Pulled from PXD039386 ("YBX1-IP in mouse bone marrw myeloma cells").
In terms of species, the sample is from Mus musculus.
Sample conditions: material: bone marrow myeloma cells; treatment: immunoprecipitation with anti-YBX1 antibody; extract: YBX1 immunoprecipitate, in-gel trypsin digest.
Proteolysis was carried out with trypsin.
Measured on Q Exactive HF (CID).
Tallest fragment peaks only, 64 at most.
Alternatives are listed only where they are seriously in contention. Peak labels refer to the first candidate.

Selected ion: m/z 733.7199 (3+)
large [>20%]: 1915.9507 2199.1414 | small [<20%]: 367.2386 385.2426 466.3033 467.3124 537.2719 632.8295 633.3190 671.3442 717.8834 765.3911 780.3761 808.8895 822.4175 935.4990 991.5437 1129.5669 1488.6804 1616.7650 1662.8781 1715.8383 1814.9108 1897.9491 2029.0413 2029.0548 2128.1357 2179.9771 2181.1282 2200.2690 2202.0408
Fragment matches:
b4-H2O: 367.2386
b4: 385.2426
b5-H2O: 466.3033
y4: 537.2719
b11^2+: 632.8295
b13^2+: 717.8834
y6: 765.3911
y13^2+: 808.8895
y8: 935.4990
y9: 1129.5669
y12: 1488.6804
y13: 1616.7650
b15: 1662.8781
y14: 1715.8383
y15: 1814.9108
y16-H2O: 1897.9491
y16: 1915.9507
y17: 2029.0413
y18: 2128.1357
precursor: 2199.1414
Candidate: AVLTVVKDEDH(cam)GILDQFSR
Assignment confidence: 0.65